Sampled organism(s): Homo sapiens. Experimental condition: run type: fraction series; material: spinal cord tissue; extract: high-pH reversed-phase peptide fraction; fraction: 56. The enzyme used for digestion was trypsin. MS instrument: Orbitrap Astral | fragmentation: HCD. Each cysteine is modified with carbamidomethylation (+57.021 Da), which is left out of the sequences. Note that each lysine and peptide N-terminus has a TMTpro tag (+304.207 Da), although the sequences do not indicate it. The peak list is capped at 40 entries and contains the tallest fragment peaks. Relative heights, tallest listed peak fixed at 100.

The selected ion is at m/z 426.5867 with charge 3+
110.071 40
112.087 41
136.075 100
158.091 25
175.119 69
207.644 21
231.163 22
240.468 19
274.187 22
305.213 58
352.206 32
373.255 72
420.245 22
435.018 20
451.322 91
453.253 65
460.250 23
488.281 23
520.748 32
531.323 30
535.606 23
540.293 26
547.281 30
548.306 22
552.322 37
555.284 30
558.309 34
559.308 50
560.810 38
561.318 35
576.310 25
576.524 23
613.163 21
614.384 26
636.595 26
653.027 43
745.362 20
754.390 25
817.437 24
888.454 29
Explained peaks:
y1 +R	175.119
y2 +V	274.187
y3 +V	373.255
y4 +D	488.281
y7 +SEL	817.437
b1^2 +R	231.163
b5^2	453.253
b7^2 +VV	552.322
y1-NH3	158.091
b2-NH3	531.323
immonium R-NH3	112.087
intact tag	305.213
Rank 1: RSELDVVR
Posterior probability: 99%
Modified residues: only the fixed ones
Mass error: -3.2 ppm
Intensity explained: 35%
Protein match: TOM1-like protein 2 (TOM1L2, Q6ZVM7)
Organism: Homo sapiens
Residues the ladder does not order: S2-L4